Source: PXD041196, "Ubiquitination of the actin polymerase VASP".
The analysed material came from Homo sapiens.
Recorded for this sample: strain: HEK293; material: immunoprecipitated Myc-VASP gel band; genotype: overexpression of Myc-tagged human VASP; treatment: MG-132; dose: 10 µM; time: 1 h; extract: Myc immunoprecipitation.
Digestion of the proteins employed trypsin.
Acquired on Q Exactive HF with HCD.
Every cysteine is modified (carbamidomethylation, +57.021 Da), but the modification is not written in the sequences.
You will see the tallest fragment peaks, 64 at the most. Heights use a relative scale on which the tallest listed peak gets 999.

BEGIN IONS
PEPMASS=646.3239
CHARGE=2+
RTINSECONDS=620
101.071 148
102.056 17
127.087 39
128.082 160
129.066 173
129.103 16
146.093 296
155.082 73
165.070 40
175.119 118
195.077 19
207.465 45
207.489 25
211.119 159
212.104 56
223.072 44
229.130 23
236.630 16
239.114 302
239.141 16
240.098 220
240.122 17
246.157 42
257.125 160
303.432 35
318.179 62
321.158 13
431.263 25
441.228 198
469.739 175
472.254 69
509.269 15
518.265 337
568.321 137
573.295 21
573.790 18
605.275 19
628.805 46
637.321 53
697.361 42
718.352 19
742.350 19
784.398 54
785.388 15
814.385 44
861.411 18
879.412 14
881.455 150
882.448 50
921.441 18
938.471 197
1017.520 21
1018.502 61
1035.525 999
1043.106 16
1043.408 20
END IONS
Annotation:
175.119: y1
318.179: y2
431.263: y3
568.321: y4
697.361: y5
784.398: y6
881.455: y7
441.228: y7++
938.471: y8
469.739: y8++
1035.525: y9
518.265: y9++
257.125: b2
921.441: y8-NH3
1017.520: y9-H2O
1018.502: y9-NH3
573.295: y10-H2O++
239.114: b2-H2O
240.098: b2-NH3
101.071: a1
229.130: a2
637.321: p-H2O++
127.087: internal-PG-CO
155.082: internal-PG
102.056: immonium E
First choice: QQPGPSEHIE[+14.0157]R
Confidence in the match: 90%
Could also be: none
Mods: methylation on E10 | Calculated monoisotopic mass: 1290.6317 Da | Precursor error: +1.2 ppm | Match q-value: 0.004 | Protein: Vasodilator-stimulated phosphoprotein (VASP, P50552) | Observed mass: 1290.633 Da | Order not shown by the fragments: none